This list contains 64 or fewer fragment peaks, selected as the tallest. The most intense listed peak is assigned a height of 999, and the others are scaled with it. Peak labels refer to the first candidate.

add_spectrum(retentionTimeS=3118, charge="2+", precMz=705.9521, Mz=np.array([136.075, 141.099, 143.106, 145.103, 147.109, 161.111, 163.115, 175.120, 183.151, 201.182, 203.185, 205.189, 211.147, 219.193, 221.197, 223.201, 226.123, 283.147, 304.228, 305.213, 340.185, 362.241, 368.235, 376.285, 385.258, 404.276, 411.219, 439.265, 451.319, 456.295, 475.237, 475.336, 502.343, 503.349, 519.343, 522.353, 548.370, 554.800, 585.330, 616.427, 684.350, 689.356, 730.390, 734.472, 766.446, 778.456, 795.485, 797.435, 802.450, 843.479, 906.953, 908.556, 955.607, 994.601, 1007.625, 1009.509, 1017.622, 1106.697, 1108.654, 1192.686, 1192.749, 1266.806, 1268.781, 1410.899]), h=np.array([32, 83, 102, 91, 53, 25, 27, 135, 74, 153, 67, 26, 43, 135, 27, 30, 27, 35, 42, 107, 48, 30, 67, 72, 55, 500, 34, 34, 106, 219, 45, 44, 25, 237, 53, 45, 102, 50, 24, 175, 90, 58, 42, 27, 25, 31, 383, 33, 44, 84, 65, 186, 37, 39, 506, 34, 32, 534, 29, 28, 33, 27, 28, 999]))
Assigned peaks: 175.120 y1 +R, 385.258 y3 +PI, 456.295 y4 +A, 585.330 y5 +E, 795.485 y7 +PI, 908.556 y8 +L, 1007.625 y9 +V, 404.276 b1 +(itraq8)-V, 503.349 b2 +V, 616.427 b3 +L, 955.607 b6 +PIE, 368.235 y3-NH3, 439.265 y4-NH3, 778.456 y7-NH3, 376.285 a1, 1410.899 prec, 340.185 int PIE, 305.213 intact tag
Possible peptides:
  (itraq8)-VVLPIEAPIR (confident, 99%)
Chemical formula: C59[13C]7H115N16[15N]O16
Intensity explained: 57%
Backbone bonds with an ion: 7 of 9
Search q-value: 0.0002
Source protein: Cytochrome c oxidase subunit 2 (MT-CO2, P00403)
Protein's organism: Homo sapiens
Precursor neutral mass: 1409.890 Da

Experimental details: The sample analysed here came from Homo sapiens. The sample: strain: Calu-3; material: cells. The protein sample was treated with trypsin for digestion. Run on TripleTOF 5600.